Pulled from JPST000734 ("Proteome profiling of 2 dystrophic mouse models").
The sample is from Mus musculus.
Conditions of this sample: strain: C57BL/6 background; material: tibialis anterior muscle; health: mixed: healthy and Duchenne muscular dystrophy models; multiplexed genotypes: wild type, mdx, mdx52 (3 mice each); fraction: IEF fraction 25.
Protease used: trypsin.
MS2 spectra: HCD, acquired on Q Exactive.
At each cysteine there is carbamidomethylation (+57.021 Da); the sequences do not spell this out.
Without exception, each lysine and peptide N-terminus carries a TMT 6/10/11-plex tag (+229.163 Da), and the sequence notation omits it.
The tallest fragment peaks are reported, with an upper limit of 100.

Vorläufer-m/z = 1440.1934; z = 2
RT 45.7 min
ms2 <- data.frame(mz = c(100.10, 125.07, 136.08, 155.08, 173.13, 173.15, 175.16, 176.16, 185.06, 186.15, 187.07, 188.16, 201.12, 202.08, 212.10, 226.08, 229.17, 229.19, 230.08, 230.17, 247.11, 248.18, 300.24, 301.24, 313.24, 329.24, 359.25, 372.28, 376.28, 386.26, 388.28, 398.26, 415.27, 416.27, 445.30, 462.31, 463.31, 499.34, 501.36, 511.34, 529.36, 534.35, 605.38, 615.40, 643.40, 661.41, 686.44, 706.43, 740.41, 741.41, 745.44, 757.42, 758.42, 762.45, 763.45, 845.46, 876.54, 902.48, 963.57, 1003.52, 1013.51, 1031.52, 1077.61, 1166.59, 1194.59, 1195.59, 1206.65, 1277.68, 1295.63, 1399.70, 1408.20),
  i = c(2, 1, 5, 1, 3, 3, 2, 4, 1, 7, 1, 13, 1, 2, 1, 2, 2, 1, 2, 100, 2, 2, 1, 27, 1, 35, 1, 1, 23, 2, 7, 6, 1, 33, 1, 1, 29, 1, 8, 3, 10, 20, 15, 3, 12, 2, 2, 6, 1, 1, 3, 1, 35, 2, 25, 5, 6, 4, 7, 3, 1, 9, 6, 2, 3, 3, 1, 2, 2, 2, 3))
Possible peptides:
1) VSINDSGEYTCM[Oxidation]AENSIGTAASK - 99%
Elemental formula: C113[13C]8H197N29[15N]2O45S2
Monoisotopic mass: 2878.3730 Da
Mass error: -0.3 ppm
Explained intensity: 88%
Cleavages seen: 21 of 22
Source protein: Titin (Ttn, A2ASS6)
Taxon: Mus musculus
Observed mass: 2878.372 Da
Order not fixed by the main ion series: C11-M12
Ion assignments:
- imm. Y, 136.08
- internal SI-CO, 173.13
- internal GE, 187.07
- internal SI, 201.12
- internal NS, 202.08
- internal ND, 230.08
- whole tag, 230.17
- a1, 301.24
- b1, 329.24
- y1-NH3, 359.25
- y1, 376.28
- a2, 388.28
- b2-H2O, 398.26
- b2, 416.27
- y2-H2O, 445.30
- y2, 463.31
- a3, 501.36
- b3-H2O, 511.34
- b3, 529.36
- y3, 534.35
- y4, 605.38
- a4, 615.40
- b4, 643.40
- y5, 706.43
- b5-H2O, 740.41
- y6-H2O, 745.44
- b5, 758.42
- y6, 763.45
- b6, 845.46
- y7, 876.54
- b7, 902.48
- y8, 963.57
- a8, 1003.52
- b8-H2O, 1013.51
- b8, 1031.52
- y9, 1077.61
- a9, 1166.59
- b9, 1194.59
- b9 13C, 1195.59
- y10, 1206.65
- y11, 1277.68
- b10, 1295.63
- precursor-CH4SO++, 1408.20